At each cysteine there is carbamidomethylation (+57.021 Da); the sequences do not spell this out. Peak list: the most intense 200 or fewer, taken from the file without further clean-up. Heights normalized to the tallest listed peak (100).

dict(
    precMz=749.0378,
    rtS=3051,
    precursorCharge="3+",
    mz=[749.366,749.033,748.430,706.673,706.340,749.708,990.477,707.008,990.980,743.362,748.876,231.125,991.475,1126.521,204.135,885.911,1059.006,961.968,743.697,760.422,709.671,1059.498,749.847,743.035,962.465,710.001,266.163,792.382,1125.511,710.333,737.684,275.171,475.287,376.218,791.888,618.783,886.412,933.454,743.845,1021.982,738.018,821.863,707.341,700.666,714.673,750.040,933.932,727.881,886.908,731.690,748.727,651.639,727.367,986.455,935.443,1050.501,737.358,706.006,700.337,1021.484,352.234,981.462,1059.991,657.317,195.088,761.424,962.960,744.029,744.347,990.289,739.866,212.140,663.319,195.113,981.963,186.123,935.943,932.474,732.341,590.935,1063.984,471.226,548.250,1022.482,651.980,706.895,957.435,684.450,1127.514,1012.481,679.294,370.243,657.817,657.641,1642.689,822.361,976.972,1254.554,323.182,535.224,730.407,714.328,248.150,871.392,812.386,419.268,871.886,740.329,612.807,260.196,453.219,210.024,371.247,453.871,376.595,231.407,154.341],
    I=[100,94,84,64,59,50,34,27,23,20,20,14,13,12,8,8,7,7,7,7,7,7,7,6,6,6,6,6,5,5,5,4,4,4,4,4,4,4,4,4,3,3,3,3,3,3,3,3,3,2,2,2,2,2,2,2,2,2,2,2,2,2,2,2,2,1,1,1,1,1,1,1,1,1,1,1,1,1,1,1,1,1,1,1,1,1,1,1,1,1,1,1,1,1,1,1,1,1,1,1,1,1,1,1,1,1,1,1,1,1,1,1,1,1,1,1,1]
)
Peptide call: KHGGPADEERHVGDLGN(+0.98)VTAGK [98%]
Mods: deamidation on N17; Monoisotopic mass: 2244.0883 Da; Precursor mass error: +1.4 ppm; Bonds covered: 12 of 21; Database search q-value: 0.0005; From protein: Superoxide dismutase [Cu-Zn] (Sod1, P08228); Residues: 71-92; Organism: Mus musculus
Fragment annotation: 186.123 [y2-H2O] | 195.088 [internal HG] | 204.135 [y2] | 248.150 [b2-H2O] | 266.163 [b2] | 275.171 [y3] | 323.182 [b3] | 376.218 [y4] | 475.287 [y5] | 657.317 [b12^2+] | 657.817 [b12^2+ isotope] | 663.319 [b7] | 706.340 [y21^3+] | 706.673 [y21^3+ isotope] | 707.008 [y21^3+ 2nd isotope] | 707.341 [y21^3+ 3rd isotope] | 727.367 [y14^2+] | 743.035 [parent-H2O^3+] | 743.362 [parent-NH3^3+] | 743.697 [parent-NH3^3+ isotope] | 744.029 [parent-NH3^3+ 2nd isotope] | 749.033 [parent^3+] | 749.366 [parent^3+ isotope] | 760.422 [y8] | 761.424 [y8 isotope] | 791.888 [y15^2+] | 792.382 [y15^2+ isotope] | 885.911 [b17^2+] | 886.412 [b17^2+ isotope] | 886.908 [b17^2+ 2nd isotope] | 932.474 [y10] | 933.454 [y18^2+] | 935.443 [b18^2+] | 935.943 [b18^2+ isotope] | 961.968 [y19^2+] | 962.465 [y19^2+ isotope] | 962.960 [y19^2+ 2nd isotope] | 976.972 [b19-H2O^2+] | 981.462 [y20-H2O^2+] | 981.963 [y20-H2O^2+ isotope] | 990.477 [y20^2+] | 990.980 [y20^2+ isotope] | 991.475 [y20^2+ 2nd isotope] | 1012.481 [b20-H2O^2+] | 1021.484 [b20^2+] | 1021.982 [b20^2+ isotope] | 1022.482 [b20^2+ 2nd isotope] | 1050.501 [y21-NH3^2+] | 1059.006 [y21^2+]

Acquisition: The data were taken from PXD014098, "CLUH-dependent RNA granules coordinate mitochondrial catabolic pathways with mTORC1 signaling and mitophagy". Species of origin: Mus musculus. The sample: material: primary hepatocytes; genotype: liver-specific Cluh knockout. The digesting enzyme was trypsin. Setup: Q Exactive, HCD.